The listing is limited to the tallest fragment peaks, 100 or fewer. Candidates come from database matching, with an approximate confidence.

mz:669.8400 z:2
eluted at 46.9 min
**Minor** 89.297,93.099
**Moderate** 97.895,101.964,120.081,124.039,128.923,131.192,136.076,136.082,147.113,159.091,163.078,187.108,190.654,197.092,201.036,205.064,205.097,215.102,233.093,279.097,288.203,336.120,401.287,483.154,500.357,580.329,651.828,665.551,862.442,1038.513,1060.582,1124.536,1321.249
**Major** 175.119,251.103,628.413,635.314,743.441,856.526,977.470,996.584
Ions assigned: 175.119 y1 +R, 288.203 y2 +I, 401.287 y3 +L, 500.357 y4 +V, 628.413 y5 +Q, 743.441 y6 +D, 856.526 y7 +I, 1060.582 y9 +GM[Oxidation], 279.097 b2 +DY, 336.120 b3 +G, 483.154 b4 +M[Oxidation], 996.584 y9-CH4SO, 251.103 a2, 205.064 int(GM[Oxidation]), 136.076 Y immonium
Candidate: DYGM[Oxidation]IDQVLIR, probability 0.99
Chemical formula: C58H95N15O19S
Calculated monoisotopic mass: 1337.6649 Da
Share of listed intensity explained: 57%
Cleavages seen: 9 of 10
Protein match: ATP-dependent Clp protease proteolytic subunit (clpP, A0A1P8JMP6)
Position in protein: 209-219
Order taken from the database: D1-Y2

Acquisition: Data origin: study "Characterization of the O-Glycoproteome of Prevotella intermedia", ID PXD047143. The analysed material came from Prevotella intermedia ATCC 25611 = DSM 20706. The sample: strain: ATCC 25611. Digestion was done with trypsin. The instrument was Orbitrap Fusion Lumos.